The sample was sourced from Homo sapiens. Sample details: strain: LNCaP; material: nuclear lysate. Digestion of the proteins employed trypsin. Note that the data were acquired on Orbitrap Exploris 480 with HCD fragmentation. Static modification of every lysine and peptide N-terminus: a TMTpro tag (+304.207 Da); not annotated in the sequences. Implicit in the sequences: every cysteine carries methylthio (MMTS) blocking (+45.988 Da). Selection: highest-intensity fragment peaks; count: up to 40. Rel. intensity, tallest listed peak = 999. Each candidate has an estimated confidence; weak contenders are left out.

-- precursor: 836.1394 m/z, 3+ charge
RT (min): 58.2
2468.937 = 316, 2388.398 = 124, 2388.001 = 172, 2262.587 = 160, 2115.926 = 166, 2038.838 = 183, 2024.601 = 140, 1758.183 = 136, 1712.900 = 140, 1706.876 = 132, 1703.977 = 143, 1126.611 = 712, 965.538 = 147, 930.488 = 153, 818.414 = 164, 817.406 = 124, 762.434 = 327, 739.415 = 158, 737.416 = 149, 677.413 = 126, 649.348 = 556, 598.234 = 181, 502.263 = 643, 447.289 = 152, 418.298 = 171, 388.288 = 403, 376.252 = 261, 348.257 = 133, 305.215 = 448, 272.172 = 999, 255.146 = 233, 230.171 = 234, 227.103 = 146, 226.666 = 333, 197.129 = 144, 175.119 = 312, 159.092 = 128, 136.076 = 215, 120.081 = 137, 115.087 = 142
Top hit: AASDIWKPVLSIDTEPR (0.99)
Theoretical neutral mass: 2505.4088 Da
Matched intensity: 56%
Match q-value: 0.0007
Precursor neutral mass: 2505.396 Da
Residues whose order the peaks leave open: S3-D4, W6-K7, P8-V9, S11-D13, T14-E15
Matched peaks: immonium W (159.092); y1 (175.119); internal PV (197.129); internal EP (227.103); y2-NH3 (255.146); y2 (272.172); tag ion (305.215); a1 (348.257); b1 (376.252); b2 (447.289); y4 (502.263); b4 (649.348); b5 (762.434); y7 (817.406); y8 (930.488); y10 (1126.611)